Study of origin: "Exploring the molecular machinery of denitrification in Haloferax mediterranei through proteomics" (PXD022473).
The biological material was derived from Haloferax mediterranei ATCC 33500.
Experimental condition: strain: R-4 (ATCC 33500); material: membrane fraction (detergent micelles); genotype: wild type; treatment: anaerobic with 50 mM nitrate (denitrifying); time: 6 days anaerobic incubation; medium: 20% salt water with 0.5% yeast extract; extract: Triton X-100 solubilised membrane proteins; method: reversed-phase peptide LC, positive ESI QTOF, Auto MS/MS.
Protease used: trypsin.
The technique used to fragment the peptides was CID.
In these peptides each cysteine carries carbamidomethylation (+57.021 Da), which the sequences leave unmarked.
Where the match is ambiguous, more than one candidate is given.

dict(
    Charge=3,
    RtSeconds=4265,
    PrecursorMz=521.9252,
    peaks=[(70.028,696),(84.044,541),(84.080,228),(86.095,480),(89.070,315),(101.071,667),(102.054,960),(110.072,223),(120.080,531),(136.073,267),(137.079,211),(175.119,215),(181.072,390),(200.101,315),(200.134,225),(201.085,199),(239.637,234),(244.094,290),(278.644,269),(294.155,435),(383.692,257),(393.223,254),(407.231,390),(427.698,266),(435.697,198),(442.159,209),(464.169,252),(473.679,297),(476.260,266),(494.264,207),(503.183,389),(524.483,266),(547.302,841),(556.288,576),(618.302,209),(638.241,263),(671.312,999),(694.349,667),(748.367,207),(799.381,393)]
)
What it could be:
1) [Carbamyl]-HLLSAEAQDYFAR (confidence 90%)
Mass error: +3.8 ppm | Matched intensity: 66% | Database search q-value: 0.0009 | Protein's organism: Haloferax mediterranei | Neutral mass: 1562.754 Da | Order taken from the database: L3-S4, A5-E6, F11-A12
Matched peaks:
84.044	imm(E-H2O)
86.095	imm(L/I)
101.071	imm(Q)
102.054	imm(E)
110.072	imm(H)
120.080	imm(F)
136.073	imm(Y)
175.119	y1
181.072	b1
200.101	internal AQ
201.085	internal AE
244.094	internal QD
278.644	y4++
294.155	b2
393.223	y3
476.260	b4-H2O
494.264	b4
547.302	b5-H2O
556.288	y4
671.312	y5
694.349	b6
799.381	y6